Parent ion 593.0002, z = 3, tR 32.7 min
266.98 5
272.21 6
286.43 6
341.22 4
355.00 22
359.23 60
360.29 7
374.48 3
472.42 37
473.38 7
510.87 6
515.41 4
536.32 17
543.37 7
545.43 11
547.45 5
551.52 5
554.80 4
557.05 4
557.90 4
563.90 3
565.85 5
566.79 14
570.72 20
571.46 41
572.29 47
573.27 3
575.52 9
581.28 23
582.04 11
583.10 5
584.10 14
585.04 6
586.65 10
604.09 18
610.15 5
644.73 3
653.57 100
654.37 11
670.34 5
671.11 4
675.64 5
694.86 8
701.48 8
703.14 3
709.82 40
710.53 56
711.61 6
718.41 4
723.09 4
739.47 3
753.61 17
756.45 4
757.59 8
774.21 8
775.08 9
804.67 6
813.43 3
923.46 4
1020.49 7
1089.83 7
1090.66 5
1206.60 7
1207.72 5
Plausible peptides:
1. VLSQLTNYTSVVLSPR (prob. 99%)
Formula: C79H133N21O25
Calculated monoisotopic mass: 1775.9781 Da
Explained intensity: 48%
Protein: Heat-inducible transcription repressor HrcA (hrcA, A0AAC9QTU8)
Assignments:
266.98 5 ?
272.21 6 ?
286.43 6 ?
341.22 4 y3-H2O
355.00 22 ?
359.23 60 y3
360.29 7 y3 isotope
374.48 3 ?
472.42 37 y4
473.38 7 y4 isotope
510.87 6 b9++
515.41 4 ?
536.32 17 ?
543.37 7 ?
545.43 11 b10-H2O++
547.45 5 ?
551.52 5 ?
554.80 4 ?
557.05 4 ?
557.90 4 ?
563.90 3 ?
565.85 5 ?
566.79 14 ?
570.72 20 ?
571.46 41 y5
572.29 47 ?
573.27 3 ?
575.52 9 ?
581.28 23 ?
582.04 11 ?
583.10 5 ?
584.10 14 ?
585.04 6 ?
586.65 10 ?
604.09 18 b11++
610.15 5 ?
644.73 3 ?
653.57 100 b12++
654.37 11 ?
670.34 5 ?
671.11 4 ?
675.64 5 y12++
694.86 8 ?
701.48 8 ?
703.14 3 ?
709.82 40 b13++
710.53 56 ?
711.61 6 ?
718.41 4 ?
723.09 4 ?
739.47 3 ?
753.61 17 b14++
756.45 4 b7
757.59 8 y7
774.21 8 y14-H2O++
775.08 9 ?
804.67 6 ?
813.43 3 ?
923.46 4 ?
1020.49 7 b9
1089.83 7 ?
1090.66 5 ?
1206.60 7 b11
1207.72 5 b11 isotope

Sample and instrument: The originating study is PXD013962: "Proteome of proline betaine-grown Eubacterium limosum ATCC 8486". The sample material stems from Eubacterium limosum. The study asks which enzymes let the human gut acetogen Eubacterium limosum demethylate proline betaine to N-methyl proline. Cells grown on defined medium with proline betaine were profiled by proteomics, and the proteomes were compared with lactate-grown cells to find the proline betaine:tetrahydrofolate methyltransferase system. Sample conditions: strain: ATCC 8486; material: cells; medium: defined medium with 50 mM proline betaine; treatment: growth substrate proline betaine. Protease: trypsin. Spectra from Orbitrap Fusion. Fragment masses are of low resolution, good to about 0.5 m/z.